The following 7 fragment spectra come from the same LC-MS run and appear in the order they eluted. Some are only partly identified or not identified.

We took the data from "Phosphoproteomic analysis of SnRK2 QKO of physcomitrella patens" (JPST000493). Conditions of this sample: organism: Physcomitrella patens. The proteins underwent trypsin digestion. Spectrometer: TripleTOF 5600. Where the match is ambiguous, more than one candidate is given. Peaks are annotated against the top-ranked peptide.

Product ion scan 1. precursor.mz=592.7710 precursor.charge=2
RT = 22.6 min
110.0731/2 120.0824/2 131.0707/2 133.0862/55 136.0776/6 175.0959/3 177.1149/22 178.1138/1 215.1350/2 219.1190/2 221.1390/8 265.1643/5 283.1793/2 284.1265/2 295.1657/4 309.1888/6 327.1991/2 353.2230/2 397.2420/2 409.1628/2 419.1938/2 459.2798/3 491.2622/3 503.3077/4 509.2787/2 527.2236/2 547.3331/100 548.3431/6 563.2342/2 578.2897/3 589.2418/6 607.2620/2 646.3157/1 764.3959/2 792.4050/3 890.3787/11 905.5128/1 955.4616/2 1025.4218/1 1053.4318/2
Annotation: 136.0776 [imm. Y], 295.1657 [y2], 409.1628 [b3], 509.2787 [b5-H3PO4], 527.2236 [b9++], 578.2897 [y5], 589.2418 [b5-H2O], 607.2620 [b5], 792.4050 [b8-H3PO4], 890.3787 [b8], 955.4616 [b9-H3PO4], 1053.4318 [b9]
First choice: ART[Phospho]PTPGEYL
Confidence: tentative

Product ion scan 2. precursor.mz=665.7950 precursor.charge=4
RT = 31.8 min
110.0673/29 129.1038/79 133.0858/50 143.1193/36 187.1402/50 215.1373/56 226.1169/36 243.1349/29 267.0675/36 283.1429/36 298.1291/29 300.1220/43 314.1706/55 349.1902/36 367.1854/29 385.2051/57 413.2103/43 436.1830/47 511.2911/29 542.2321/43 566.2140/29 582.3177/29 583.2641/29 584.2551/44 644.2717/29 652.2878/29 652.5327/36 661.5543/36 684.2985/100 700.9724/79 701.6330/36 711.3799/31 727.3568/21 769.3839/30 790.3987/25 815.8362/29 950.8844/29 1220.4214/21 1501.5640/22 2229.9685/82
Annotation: 129.1038 [y1-H2O], 300.1220 [b3-H2O], 314.1706 [internal-LEA], 413.2103 [b4-H2O], 436.1830 [y3], 583.2641 [y4], 644.2717 [y14+++], 684.2985 [y5], 700.9724 [y16+++], 769.3839 [b8-H2O], 815.8362 [y11++], 1220.4214 [y7], 2229.9685 [y17]
First choice: ESTLEAVGDKPLAEQC[Glutathione]TFC[Carbamidomethyl]EK
Confidence: tentative

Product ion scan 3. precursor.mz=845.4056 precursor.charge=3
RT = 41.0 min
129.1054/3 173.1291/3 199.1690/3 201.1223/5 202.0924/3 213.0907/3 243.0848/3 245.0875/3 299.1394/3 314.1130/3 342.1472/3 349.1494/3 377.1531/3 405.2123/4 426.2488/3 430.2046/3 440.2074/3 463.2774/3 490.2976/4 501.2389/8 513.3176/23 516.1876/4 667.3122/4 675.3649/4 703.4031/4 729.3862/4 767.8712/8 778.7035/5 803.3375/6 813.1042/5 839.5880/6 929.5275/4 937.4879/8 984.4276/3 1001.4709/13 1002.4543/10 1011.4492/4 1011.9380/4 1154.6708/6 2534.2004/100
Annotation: 173.1291 [a2], 201.1223 [b2], 405.2123 [b4], 501.2389 [y8++], 513.3176 [y4], 703.4031 [b7], 778.7035 [y20+++], 803.3375 [y13++], 929.5275 [b9], 984.4276 [y8-NH3], 1001.4709 [y8], 1002.4543 [b18-H2O++], 1011.4492 [b18++], 1154.6708 [b11], 2534.2004 [precursor]
First choice: SIFGLGKPEPKS[Phospho]PDPEM[Oxidation]DPQLR
Confidence: fairly confident

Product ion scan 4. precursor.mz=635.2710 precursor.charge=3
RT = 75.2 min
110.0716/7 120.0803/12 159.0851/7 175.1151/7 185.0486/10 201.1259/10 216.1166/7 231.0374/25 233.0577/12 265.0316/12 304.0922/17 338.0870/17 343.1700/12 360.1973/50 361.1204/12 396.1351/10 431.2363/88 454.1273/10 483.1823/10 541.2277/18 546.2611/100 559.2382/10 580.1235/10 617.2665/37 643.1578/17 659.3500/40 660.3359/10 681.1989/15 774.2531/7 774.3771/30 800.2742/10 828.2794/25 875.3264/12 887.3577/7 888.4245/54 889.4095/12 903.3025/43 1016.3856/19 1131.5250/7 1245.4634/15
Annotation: 120.0803 [imm. F], 201.1259 [internal-SL], 343.1700 [y4-NH3], 360.1973 [y4], 431.2363 [y5], 546.2611 [y6], 643.1578 [b3], 659.3500 [y7], 774.3771 [y8], 888.4245 [y9], 903.3025 [b5], 1016.3856 [b6], 1131.5250 [y11-NH3], 1245.4634 [b8]
First choice: M[Oxidation]C[Glutathione]SLFINDLDAGAGR
Confidence: fairly confident

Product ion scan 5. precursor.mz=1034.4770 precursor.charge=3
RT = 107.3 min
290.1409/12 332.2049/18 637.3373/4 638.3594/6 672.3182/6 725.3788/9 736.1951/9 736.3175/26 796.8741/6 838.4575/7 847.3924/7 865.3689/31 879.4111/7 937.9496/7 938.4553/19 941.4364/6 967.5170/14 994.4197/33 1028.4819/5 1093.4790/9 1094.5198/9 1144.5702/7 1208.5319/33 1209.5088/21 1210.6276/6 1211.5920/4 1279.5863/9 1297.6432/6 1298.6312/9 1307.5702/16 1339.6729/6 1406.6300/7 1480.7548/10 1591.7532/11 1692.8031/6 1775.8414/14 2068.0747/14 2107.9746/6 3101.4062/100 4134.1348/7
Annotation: 290.1409 [y2], 638.3594 [b7], 725.3788 [b8], 736.3175 [y6], 838.4575 [b9], 865.3689 [y7], 967.5170 [b10], 994.4197 [y8], 1028.4819 [precursor-NH3+++], 1093.4790 [y9], 1208.5319 [y10], 1279.5863 [y23-H2O++], 1297.6432 [b14-H2O], 1307.5702 [y11], 1591.7532 [b16], 1692.8031 [b17], 1775.8414 [b18-H2O]
First choice: VGPDGVLSIESSSSFETTVDVEEGM[Oxidation]EIDR with an M+1 precursor
Confidence: fairly confident

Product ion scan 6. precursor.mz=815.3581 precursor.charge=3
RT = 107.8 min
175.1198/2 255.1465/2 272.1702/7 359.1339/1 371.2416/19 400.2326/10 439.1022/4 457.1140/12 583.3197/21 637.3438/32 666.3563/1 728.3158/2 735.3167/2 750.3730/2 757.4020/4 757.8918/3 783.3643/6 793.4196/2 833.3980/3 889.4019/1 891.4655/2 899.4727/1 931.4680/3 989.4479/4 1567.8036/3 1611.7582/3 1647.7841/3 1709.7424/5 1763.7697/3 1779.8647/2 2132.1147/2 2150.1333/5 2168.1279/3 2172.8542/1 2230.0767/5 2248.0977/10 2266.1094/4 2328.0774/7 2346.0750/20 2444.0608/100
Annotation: 175.1198 [y1], 255.1465 [y2-NH3], 272.1702 [y2], 371.2416 [y3], 400.2326 [b4], 583.3197 [y5], 637.3438 [b7-H3PO4], 666.3563 [y6-H3PO4], 728.3158 [b14++], 735.3167 [b7], 889.4019 [b9], 891.4655 [y8-H3PO4], 989.4479 [y8], 1611.7582 [y15-H3PO4], 1709.7424 [y15], 1763.7697 [b17-H3PO4], 2172.8542 [b20], 2444.0608 [precursor]
First choice: VGSRPGT[Phospho]PGGVS[Phospho]SRPQT[Phospho]PDVPR
Confidence: tentative
Other candidates: VGSRPGT[Phospho]PGGVSS[Phospho]RPQT[Phospho]PDVPR [doubtful]
The peaks do not settle the modification site.

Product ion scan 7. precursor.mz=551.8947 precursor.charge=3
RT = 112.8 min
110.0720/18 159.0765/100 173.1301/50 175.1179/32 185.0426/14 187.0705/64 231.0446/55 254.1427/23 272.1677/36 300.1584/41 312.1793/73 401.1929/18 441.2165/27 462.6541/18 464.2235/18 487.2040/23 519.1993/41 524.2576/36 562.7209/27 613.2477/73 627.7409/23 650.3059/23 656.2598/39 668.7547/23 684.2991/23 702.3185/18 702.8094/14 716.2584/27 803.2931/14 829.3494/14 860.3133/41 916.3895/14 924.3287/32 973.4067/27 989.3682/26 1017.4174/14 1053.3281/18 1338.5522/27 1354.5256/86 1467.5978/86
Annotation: nothing assigned
First choice: none found